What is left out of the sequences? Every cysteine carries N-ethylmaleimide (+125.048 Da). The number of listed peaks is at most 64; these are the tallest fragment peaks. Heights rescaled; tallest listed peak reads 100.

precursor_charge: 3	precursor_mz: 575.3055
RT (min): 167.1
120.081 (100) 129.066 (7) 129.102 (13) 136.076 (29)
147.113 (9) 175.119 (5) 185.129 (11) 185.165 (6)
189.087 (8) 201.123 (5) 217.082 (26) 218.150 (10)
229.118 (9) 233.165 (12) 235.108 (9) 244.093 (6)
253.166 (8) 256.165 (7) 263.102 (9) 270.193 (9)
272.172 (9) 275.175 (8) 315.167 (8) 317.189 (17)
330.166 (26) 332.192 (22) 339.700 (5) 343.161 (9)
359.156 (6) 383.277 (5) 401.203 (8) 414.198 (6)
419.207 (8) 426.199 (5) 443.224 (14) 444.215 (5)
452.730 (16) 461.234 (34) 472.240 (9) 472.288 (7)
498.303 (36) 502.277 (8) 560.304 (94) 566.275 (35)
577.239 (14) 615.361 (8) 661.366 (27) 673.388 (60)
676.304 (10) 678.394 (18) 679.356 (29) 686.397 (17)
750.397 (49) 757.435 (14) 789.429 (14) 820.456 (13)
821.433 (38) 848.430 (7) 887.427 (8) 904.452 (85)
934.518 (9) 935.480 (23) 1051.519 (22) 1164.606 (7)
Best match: IRLDYQDFLVENAK
Match confidence: near certain
Molecular formula: C78H122N20O24 | Calculated monoisotopic mass: 1722.8941 Da | Share of listed intensity explained: 61% | Cleavages seen: 12 of 13 | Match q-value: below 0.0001 | Taxon: Drosophila melanogaster | Precursor neutral mass: 1722.895 Da | Order taken from the database: I1-R2
Peak identities:
120.081	F immonium
129.102	y1-H2O+
136.076	Y immonium
147.113	y1+
201.123	y2-NH3+
218.150	y2+
229.118	internal-LD
235.108	internal-DF-CO
244.093	internal-QD
253.166	b2-NH3+
263.102	internal-DF
270.193	b2+
315.167	y3-NH3+
332.192	y3+
343.161	internal-VEN
383.277	b3+
414.198	internal-VENA
443.224	y4-H2O+
452.730	b7++
461.234	y4+
498.303	b4+
560.304	y5+
661.366	b5+
673.388	y6+
789.429	b6+
820.456	y7+
887.427	b7-NH3+
904.452	b7+
935.480	y8+
1051.519	b8+
1164.606	b9+
Probably co-isolated: TDLAALFM[+15.9949]PR (2+, m/z 575.80): y1+ 175.119, b2+ 217.082, y2+ 272.172, b3+ 330.166, b4+ 401.203, y3+ 419.207, b5+ 472.240, y4+ 566.275, y5+ 679.356, y6+ 750.397, y7+ 821.433, y8+ 934.518

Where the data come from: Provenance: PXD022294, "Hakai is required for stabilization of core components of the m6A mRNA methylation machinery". Sample source (organism): Drosophila melanogaster. Sample details: strain: S2R+; material: cells; genotype: control knockdown (lacZ dsRNA). Proteolytic enzyme: trypsin. Peptides were fragmented with HCD and the spectra were recorded on Q Exactive Plus.